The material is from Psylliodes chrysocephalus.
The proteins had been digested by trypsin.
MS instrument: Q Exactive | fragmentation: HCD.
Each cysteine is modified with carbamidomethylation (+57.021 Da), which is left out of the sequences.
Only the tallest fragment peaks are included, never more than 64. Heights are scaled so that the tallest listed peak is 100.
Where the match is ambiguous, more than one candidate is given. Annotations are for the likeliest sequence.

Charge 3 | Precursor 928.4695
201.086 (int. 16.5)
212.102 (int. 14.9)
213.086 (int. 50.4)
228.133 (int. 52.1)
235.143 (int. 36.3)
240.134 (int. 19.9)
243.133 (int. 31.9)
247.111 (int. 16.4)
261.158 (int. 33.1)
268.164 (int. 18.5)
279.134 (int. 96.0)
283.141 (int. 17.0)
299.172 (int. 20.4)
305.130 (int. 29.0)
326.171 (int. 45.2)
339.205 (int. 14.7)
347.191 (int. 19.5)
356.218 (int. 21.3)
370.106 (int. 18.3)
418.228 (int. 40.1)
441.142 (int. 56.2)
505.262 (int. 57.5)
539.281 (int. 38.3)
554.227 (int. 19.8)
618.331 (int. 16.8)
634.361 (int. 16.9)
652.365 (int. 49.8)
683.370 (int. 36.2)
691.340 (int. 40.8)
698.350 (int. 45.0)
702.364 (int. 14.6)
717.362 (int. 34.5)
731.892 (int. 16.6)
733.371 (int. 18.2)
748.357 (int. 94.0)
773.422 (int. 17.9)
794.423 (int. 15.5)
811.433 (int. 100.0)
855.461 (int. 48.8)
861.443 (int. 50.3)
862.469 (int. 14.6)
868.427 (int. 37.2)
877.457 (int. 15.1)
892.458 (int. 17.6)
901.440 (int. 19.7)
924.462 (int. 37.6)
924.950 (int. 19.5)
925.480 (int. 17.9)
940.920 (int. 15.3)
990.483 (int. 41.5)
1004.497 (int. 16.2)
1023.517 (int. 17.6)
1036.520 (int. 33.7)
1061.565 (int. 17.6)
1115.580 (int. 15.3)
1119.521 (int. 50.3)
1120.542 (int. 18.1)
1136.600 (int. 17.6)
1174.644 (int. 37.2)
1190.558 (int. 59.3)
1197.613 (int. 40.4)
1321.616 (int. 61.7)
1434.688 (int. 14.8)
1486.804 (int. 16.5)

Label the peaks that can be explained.
b8 811.433
y7 748.357
y12 1321.616
y11 1190.558
y5 505.262
b2 228.133
y8 861.443
y10 1119.521
int PDIVNI 652.365
int LPD 326.171
b7 698.350
y9 990.483
y6 691.340
y4 418.228
int PDIVN 539.281
b3 299.172
y3 347.191
b10 1023.517
b11 1136.600
y13 1434.688

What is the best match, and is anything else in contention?
VQAAQEALPDIVNIMAEELGWSAAEK
Chance of being right: 99%
Lower-ranked matches: none close

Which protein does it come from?
Glycerol-3-phosphate dehydrogenase (PSYICH_LOCUS5953, A0A9P0CNW8), residues 560 to 585.